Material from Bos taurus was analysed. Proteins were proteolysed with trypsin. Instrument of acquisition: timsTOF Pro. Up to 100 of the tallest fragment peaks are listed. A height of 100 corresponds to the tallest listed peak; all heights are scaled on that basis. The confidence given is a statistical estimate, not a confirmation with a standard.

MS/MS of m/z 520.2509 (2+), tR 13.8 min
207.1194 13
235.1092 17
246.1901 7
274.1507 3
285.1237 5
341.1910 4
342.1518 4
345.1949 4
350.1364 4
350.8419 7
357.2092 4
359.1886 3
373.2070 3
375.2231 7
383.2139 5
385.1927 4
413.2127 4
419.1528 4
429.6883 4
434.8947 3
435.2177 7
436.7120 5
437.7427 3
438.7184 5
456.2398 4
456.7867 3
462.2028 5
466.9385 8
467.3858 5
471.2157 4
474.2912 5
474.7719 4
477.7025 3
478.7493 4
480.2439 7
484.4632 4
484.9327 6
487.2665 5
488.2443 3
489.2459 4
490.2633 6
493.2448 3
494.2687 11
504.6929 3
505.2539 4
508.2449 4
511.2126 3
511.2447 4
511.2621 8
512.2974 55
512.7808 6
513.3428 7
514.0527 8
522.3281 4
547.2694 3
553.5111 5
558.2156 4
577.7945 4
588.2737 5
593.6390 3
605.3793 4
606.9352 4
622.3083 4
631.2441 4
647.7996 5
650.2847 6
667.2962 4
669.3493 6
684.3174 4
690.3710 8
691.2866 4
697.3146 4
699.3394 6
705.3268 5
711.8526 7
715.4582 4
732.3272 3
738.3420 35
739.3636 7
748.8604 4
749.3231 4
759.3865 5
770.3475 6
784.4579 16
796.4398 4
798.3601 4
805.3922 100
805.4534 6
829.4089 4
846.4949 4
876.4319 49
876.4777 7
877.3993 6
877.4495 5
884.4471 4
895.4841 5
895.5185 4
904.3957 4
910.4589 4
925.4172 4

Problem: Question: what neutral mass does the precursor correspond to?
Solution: Evaluating 2 × (m/z − 1.00728) gives 1038.487 Da.

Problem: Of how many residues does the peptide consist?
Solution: 9 residues long.

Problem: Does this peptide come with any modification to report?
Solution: Yes, deamidation on N3.

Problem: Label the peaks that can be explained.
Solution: 375.2231 is y3 +EVK, 474.2912 is y4 +V, 690.3710 is y6 +SE, 805.3922 is y7 +N[Deamidated], 876.4319 is y8 +A, 438.7184 is y8++, 235.1092 is b2 +YA, 350.1364 is b3 +N[Deamidated], 357.2092 is y3-H2O, 419.1528 is b4-H2O, 511.2447 is precursor-H2O++

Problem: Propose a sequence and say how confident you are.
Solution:
#1 YAN[Deamidated]SEVEVK [0.95]

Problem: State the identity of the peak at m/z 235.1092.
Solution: At m/z 235.1092: b2, corresponding to the first 2 residues (YA), charge 1+.